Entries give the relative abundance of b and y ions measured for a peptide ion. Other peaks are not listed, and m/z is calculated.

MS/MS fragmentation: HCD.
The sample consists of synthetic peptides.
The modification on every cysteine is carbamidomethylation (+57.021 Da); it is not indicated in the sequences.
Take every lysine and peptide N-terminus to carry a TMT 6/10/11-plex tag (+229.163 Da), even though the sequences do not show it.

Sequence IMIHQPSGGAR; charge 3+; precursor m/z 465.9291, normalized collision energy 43
BEGIN PEAKS
175.119 ... 2200 = y_1
246.156 ... 100 = y_2
272.646 ... 200 = y_6^2
303.178 ... 200 = y_3
343.254 ... 5098 = b_1
360.199 ... 700 = y_4
362.723 ... 200 = b_4^2
447.231 ... 2200 = y_5
474.295 ... 10000 = b_2
527.267 ... 700 = y_10^2
544.284 ... 3999 = y_6
587.379 ... 4299 = b_3
672.342 ... 300 = y_7
724.438 ... 400 = b_4
END PEAKS

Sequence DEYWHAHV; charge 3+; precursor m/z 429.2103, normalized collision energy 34
BEGIN PEAKS
118.086 ... 1200 = y_1
232.124 ... 800 = y_4^2
255.145 ... 5200 = y_2
325.164 ... 200 = y_5^2
326.182 ... 2000 = y_3
345.197 ... 3701 = b_1
463.241 ... 1700 = y_4
474.240 ... 10000 = b_2
480.724 ... 1500 = b_5^2
516.243 ... 400 = b_6^2
584.772 ... 100 = b_7^2
637.303 ... 4800 = b_3
649.320 ... 500 = y_5
823.382 ... 1700 = b_4
960.441 ... 500 = b_5
1031.478 ... 400 = b_6
END PEAKS

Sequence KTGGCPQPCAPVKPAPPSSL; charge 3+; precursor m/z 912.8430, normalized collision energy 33
BEGIN PEAKS
219.134 ... 200 = y_2
344.742 ... 100 = b_2^2
373.252 ... 100 = b_3^2
401.763 ... 200 = b_4^2
403.219 ... 1000 = y_4
481.778 ... 2800 = b_5^2
500.271 ... 9800 = y_5
513.313 ... 100 = y_8^2
530.305 ... 500 = b_6^2
571.309 ... 200 = y_6
587.428 ... 800 = b_1
594.334 ... 10000 = b_7^2
611.374 ... 300 = y_10^2
642.860 ... 200 = b_8^2
668.361 ... 1100 = y_7
688.476 ... 200 = b_2
722.876 ... 1600 = b_9^2
758.394 ... 1200 = b_10^2
775.434 ... 500 = y_13^2
802.519 ... 300 = b_4
856.455 ... 200 = b_12^2
962.549 ... 1000 = b_5
1025.619 ... 600 = y_8
1035.084 ... 900 = b_13^2
1119.129 ... 700 = b_15^2
1187.661 ... 1300 = b_7
1221.740 ... 1100 = y_10
1292.778 ... 300 = y_11
1515.781 ... 100 = b_10
1549.861 ... 300 = y_13
END PEAKS

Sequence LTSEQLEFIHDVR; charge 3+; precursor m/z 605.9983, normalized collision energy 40
BEGIN PEAKS
175.119 ... 2200 = y_1
263.640 ... 1500 = y_4^2
274.187 ... 10000 = y_2
320.182 ... 200 = y_5^2
343.254 ... 1600 = b_1
389.214 ... 1200 = y_3
393.716 ... 100 = y_6^2
444.302 ... 2200 = b_2
526.273 ... 2300 = y_4
531.334 ... 2900 = b_3
639.357 ... 1500 = y_5
660.377 ... 5698 = b_4
786.426 ... 2300 = y_6
788.435 ... 5601 = b_5
901.519 ... 1100 = b_6
915.468 ... 1801 = y_7
1028.552 ... 700 = y_8
1030.562 ... 1400 = b_7
1177.630 ... 200 = b_8
END PEAKS

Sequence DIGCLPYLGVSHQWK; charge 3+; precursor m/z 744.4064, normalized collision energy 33
BEGIN PEAKS
345.197 ... 1700 = b_1
345.710 ... 300 = y_3^2
376.276 ... 5000 = y_1
414.240 ... 5200 = y_4^2
457.756 ... 4299 = y_5^2
507.290 ... 1000 = y_6^2
515.303 ... 600 = b_3
535.801 ... 2900 = y_7^2
562.355 ... 10000 = y_2
592.343 ... 1600 = y_8^2
673.875 ... 100 = y_9^2
675.333 ... 3999 = b_4
690.414 ... 7100 = y_3
722.401 ... 2500 = y_10^2
771.403 ... 1000 = b_12^2
778.943 ... 300 = y_11^2
788.417 ... 9399 = b_5
827.473 ... 2500 = y_4
835.432 ... 2200 = b_13^2
885.470 ... 200 = b_6
887.469 ... 300 = y_13^2
914.505 ... 3301 = y_5
928.472 ... 300 = b_14^2
944.011 ... 300 = y_14^2
1013.573 ... 400 = y_6
1048.533 ... 2400 = b_7
1070.594 ... 2100 = y_7
1161.618 ... 900 = b_8
1183.678 ... 500 = y_8
1218.639 ... 1300 = b_9
1317.707 ... 800 = b_10
1346.742 ... 200 = y_9
1404.740 ... 600 = b_11
1443.795 ... 400 = y_10
END PEAKS

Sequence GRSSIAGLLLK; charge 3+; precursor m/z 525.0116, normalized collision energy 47
BEGIN PEAKS
222.150 ... 1700 = b_2^2
245.184 ... 100 = y_2^2
265.666 ... 500 = b_3^2
287.192 ... 500 = b_1
309.182 ... 2000 = b_4^2
365.724 ... 700 = b_5^2
376.276 ... 10000 = y_1
429.753 ... 4800 = b_7^2
443.293 ... 500 = b_2
486.295 ... 2900 = b_8^2
489.360 ... 8701 = y_2
530.325 ... 200 = b_3
542.837 ... 900 = b_9^2
602.444 ... 3201 = y_3
617.357 ... 600 = b_4
715.528 ... 300 = y_4
730.441 ... 500 = b_5
772.549 ... 900 = y_5
801.478 ... 500 = b_6
843.586 ... 500 = y_6
858.500 ... 3000 = b_7
971.584 ... 1100 = b_8
1084.668 ... 500 = b_9
END PEAKS

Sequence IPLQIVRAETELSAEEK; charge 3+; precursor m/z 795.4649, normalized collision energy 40
BEGIN PEAKS
343.254 ... 10000 = b_1
376.276 ... 3899 = y_1
440.307 ... 300 = b_2
505.318 ... 2600 = y_2
525.355 ... 400 = b_7^2
553.391 ... 1000 = b_3
625.395 ... 300 = b_9^2
634.361 ... 1400 = y_3
675.919 ... 100 = b_10^2
681.450 ... 2200 = b_4
705.398 ... 1400 = y_4
740.440 ... 600 = b_11^2
746.396 ... 200 = y_11^2
792.430 ... 2300 = y_5
794.534 ... 1100 = b_5
795.930 ... 300 = y_12^2
796.982 ... 200 = b_12^2
840.498 ... 300 = b_13^2
852.472 ... 200 = y_13^2
876.017 ... 100 = b_14^2
893.602 ... 600 = b_6
905.514 ... 1300 = y_6
916.502 ... 300 = y_14^2
940.538 ... 300 = b_15^2
973.044 ... 200 = y_15^2
1005.059 ... 200 = b_16^2
1021.570 ... 5498 = y_16^2
1034.557 ... 500 = y_7
1135.604 ... 800 = y_8
1264.647 ... 400 = y_9
1335.684 ... 600 = y_10
1479.873 ... 200 = b_11
END PEAKS

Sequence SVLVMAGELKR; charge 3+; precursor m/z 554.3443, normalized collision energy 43
BEGIN PEAKS
175.119 ... 6001 = y_1
266.692 ... 400 = y_2^2
317.202 ... 3999 = b_1
323.234 ... 2700 = y_3^2
387.755 ... 200 = y_4^2
416.271 ... 6602 = b_2
451.785 ... 700 = y_6^2
517.305 ... 1100 = y_7^2
529.355 ... 10000 = b_3
532.377 ... 300 = y_2
566.839 ... 1400 = y_8^2
623.381 ... 2100 = y_9^2
628.423 ... 7998 = b_4
645.461 ... 600 = y_3
672.915 ... 1200 = y_10^2
743.957 ... 1600 = b_10^2
759.464 ... 2000 = b_5
774.503 ... 200 = y_4
830.501 ... 600 = b_6
831.525 ... 1600 = y_5
887.522 ... 600 = b_7
902.562 ... 1600 = y_6
1016.565 ... 1500 = b_8
1033.603 ... 2000 = y_7
1129.649 ... 100 = b_9
1132.671 ... 1100 = y_8
1245.755 ... 500 = y_9
END PEAKS